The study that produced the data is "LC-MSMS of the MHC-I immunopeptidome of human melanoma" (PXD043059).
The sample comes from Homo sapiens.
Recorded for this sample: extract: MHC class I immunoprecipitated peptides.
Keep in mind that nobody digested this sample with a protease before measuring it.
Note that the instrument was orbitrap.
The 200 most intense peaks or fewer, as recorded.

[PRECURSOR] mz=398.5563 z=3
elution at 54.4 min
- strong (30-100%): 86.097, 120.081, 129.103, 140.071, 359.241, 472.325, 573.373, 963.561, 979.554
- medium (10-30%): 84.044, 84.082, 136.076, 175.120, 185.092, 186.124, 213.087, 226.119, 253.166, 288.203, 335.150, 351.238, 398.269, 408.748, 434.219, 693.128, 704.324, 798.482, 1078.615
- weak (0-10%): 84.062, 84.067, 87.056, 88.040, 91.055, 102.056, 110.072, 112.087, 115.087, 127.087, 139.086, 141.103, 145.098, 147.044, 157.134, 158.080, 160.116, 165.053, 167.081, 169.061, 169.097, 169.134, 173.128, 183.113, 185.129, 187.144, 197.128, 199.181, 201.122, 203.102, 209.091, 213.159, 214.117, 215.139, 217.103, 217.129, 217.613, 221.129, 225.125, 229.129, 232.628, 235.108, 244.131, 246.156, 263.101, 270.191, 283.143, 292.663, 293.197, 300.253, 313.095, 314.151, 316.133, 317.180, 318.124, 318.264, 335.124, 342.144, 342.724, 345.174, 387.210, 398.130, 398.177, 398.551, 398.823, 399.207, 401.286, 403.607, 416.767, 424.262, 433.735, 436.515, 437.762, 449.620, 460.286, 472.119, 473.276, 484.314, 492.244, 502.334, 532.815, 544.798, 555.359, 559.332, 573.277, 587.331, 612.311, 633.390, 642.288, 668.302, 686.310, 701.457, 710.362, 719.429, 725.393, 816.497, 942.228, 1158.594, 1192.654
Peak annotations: imm(F) (120.081); y3 (359.241); imm(L/I) (86.097); y5 (573.373); y4 (472.325); y8 (963.561); imm(E-H2O) (84.044); imm(K-NH3) (84.082); y7-H2O (798.482); y6²⁺ (351.238); y7²⁺ (408.748); b6-H2O (704.324); b2-H2O (213.087); internal DK (244.131); a1 (102.056); y2 (246.156); y6 (701.457); y5-H2O (555.359); internal FD (263.101); internal TI-H2O (197.128); y8-H2O²⁺ (473.276); internal TI-CO (187.144); y6-NH3²⁺ (342.724); y2-NH3 (229.129); y7 (816.497); a2 (203.102); internal TFDK (492.244); imm(R-NH3) (112.087); internal TI (215.139); internal FD-CO (235.108); internal LR (270.191); imm(D) (88.040); y9²⁺ (532.815); internal DKT (345.174)
Possible peptides:
* ETFDKTILRA (prob. 0.99)
PTMs: none
Molecular formula: C53H88N14O17
Theoretical neutral mass: 1192.6452 Da
Mass error: +1.6 ppm
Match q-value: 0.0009
Source protein: Zinc finger CCHC domain-containing protein 2 (ZCCHC2, Q9C0B9)
Order taken from the database: R9-A10